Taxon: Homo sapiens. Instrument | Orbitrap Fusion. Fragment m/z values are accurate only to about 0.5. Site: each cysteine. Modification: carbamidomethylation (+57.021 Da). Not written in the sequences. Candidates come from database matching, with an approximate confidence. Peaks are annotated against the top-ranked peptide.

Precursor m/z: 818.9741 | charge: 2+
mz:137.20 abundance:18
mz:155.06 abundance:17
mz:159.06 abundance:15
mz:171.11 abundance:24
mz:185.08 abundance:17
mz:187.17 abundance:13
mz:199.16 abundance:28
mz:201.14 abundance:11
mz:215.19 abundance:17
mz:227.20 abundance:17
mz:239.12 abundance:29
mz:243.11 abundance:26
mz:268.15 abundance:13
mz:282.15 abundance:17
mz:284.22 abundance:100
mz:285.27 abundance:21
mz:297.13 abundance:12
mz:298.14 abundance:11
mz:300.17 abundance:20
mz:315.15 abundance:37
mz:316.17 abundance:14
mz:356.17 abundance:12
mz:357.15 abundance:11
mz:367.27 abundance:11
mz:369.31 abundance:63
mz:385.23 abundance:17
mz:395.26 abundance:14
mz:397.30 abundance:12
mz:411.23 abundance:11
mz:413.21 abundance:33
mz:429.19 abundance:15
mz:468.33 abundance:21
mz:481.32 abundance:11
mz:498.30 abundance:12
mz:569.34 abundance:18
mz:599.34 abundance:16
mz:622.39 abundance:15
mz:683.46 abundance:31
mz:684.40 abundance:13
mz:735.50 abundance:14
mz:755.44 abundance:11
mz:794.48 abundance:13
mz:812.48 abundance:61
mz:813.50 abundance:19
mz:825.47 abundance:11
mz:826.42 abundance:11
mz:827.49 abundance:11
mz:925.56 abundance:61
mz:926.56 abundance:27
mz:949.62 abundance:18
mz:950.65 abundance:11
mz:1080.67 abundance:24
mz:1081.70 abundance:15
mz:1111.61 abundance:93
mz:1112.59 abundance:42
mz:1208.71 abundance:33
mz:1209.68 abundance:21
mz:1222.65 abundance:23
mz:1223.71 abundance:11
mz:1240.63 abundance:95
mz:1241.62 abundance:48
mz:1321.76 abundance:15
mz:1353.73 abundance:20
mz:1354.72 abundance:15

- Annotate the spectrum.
  155.06 y1+
268.15 y2+
369.31 y3+
468.33 y4+
569.34 y5+
683.46 y6+
812.48 y7+
925.56 y8+
1111.61 y9+
1240.63 y10+
1353.73 y11+
171.11 b2+
284.22 b3+
397.30 b4+
825.47 b7+
137.20 y1-H2O+
794.48 y7-H2O+
1222.65 y10-H2O+
498.30 a5+
159.06 imm(W)
813.50 y7+ 13C
926.56 y8+ 13C
1112.59 y9+ 13C
1223.71 y10-H2O+ 13C
1241.62 y10+ 13C
1354.72 y11+ 13C

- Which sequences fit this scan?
  LGLIEWLENTVTLK[Label:13C(6)15N(2)]
P(correct): 0.99
Alternative assignments: nothing close

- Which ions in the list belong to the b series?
  b2, b3, b4 and b7.

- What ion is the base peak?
  The peak at m/z 284.22 comes from b3+, that is, the first 3 residues (LGL), charge 1+.

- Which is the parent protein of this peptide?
  DNA-dependent protein kinase catalytic subunit (PRKDC, P78527), residues 3800 to 3813.